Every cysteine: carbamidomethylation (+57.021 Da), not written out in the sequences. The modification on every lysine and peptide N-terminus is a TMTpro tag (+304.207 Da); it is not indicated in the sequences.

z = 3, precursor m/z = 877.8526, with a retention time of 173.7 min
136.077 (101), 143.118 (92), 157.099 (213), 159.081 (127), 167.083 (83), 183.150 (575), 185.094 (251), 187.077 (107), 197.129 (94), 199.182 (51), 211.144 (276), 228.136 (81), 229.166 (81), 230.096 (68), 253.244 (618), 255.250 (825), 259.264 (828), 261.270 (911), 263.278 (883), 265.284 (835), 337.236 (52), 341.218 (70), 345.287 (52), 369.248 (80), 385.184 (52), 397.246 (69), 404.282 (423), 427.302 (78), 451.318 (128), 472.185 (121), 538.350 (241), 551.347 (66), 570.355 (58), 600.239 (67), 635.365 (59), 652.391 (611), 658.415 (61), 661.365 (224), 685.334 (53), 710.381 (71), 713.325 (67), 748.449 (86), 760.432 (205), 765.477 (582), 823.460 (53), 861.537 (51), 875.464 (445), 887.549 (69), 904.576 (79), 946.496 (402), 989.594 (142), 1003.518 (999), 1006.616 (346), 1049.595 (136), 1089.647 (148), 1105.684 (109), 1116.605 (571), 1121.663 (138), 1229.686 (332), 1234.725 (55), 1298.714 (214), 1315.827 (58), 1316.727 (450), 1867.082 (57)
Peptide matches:
#1 VPCVDAGLISPLVQLLNSK | 99%
Mods: only the fixed ones | Molecular formula: C106[13C]14H205N25[15N]4O33S | Monoisotopic mass: 2630.5326 Da | Matched intensity: 52% | Bond coverage: 15 of 18 | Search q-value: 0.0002 | Protein match: Rap1 GTPase-GDP dissociation stimulator 1 (Rap1gds1, A0A8C2MCG1) | Order not fixed by the main ion series: P2-C3, P11-L12, Q14-L15
Peak assignments: 183.150 = internal PL-CO; 211.144 = internal PL; 228.136 = internal VQ; 341.218 = internal LVQ; 397.246 = internal SPLV; 404.282 = b_1; 451.318 = y_1; 472.185 = internal PCVD; 538.350 = y_2; 600.239 = internal PCVDAG; 635.365 = y_3-NH3; 652.391 = y_3; 658.415 = y_9²⁺; 661.365 = b_3; 748.449 = y_4-NH3; 760.432 = b_4; 765.477 = y_4; 861.537 = y_5-NH3; 875.464 = b_5; 946.496 = b_6; 989.594 = y_6-NH3; 1003.518 = b_7; 1006.616 = y_6; 1105.684 = y_7; 1116.605 = b_8; 1229.686 = b_9; 1298.714 = b_10-H2O; 1315.827 = y_9; 1316.727 = b_10; 1867.082 = b_15

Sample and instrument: The biological material was derived from Cricetulus griseus. Sample details: run type: fraction series; strain: CHO-K1 GS; material: cells; extract: tryptic peptides, high pH reversed-phase fraction; fraction: fraction 4. The protease used was trypsin. Instrument: timsTOF Pro.